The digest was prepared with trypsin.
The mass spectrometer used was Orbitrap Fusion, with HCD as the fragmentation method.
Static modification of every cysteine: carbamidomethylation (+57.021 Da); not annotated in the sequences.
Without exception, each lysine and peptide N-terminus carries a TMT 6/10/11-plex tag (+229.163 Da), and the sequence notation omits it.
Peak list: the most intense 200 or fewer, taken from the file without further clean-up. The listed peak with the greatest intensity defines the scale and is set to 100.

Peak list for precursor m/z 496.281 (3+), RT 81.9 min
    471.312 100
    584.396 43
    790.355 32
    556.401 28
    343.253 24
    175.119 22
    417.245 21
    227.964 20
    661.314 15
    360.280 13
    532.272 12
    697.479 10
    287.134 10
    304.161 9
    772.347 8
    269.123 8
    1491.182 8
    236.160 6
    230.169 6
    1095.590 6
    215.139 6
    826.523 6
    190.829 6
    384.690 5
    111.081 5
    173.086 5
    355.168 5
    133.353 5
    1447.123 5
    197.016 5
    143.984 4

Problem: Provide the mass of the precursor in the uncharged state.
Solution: 1485.821 Da, obtained as 3 × (m/z − 1.00728).

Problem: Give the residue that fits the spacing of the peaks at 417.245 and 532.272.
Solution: The spacing comes out at 115.027. That corresponds to aspartate (D), residue mass 115.027.

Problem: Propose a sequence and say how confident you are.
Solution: IQLLEEDLER, probability 99%

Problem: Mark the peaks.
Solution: 175.119 = y1 | 304.161 = y2 | 417.245 = y3 | 532.272 = y4 | 661.314 = y5 | 790.355 = y6 | 343.253 = b1 | 471.312 = b2 | 584.396 = b3 | 697.479 = b4 | 826.523 = b5 | 287.134 = y2-NH3 | 772.347 = y6-H2O | 556.401 = a3 | 230.169 = whole tag

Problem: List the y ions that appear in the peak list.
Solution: y1, y2, y3, y4, y5 and y6.

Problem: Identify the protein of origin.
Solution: Tropomyosin-1, isoforms 33/34 (Tm1, P49455), residues 92 to 101; the same sequence is also encoded elsewhere (other genes: 3).

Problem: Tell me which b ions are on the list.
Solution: b1, b2, b3, b4 and b5.

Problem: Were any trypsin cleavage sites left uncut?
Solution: None present.